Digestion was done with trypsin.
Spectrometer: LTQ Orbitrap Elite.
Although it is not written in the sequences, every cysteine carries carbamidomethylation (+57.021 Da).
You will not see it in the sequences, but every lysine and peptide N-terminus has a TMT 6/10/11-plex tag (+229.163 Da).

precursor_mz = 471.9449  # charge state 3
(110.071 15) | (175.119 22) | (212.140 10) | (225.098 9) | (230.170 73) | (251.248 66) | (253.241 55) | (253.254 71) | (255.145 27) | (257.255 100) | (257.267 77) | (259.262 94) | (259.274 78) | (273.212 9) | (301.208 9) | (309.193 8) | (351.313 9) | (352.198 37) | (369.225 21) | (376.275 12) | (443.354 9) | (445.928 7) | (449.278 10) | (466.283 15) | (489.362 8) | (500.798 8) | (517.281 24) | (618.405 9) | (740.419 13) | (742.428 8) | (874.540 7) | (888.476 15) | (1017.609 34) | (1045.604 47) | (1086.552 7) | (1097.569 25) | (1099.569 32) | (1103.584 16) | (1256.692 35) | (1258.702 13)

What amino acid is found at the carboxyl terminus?
Arginine [R].

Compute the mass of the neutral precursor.
1412.813 Da; that is (m/z − 1.00728) times 3.

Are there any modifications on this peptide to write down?
No reportable modification.

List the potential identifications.
ATDKGNPPR
Confidence in the match: 99%

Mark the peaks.
175.12 -> y1 | 230.17 -> whole tag | 255.15 -> y2-NH3 | 273.21 -> a1 | 301.21 -> b1 | 352.20 -> y3-NH3 | 369.23 -> y3 | 449.28 -> y6^2+ | 466.28 -> b5^2+ | 517.28 -> b3 | 874.54 -> b4 | 1017.61 -> a6 | 1045.60 -> b6

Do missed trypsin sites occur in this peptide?
1 altogether: after K4.

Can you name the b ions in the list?
b1, b3, b4, b5 and b6.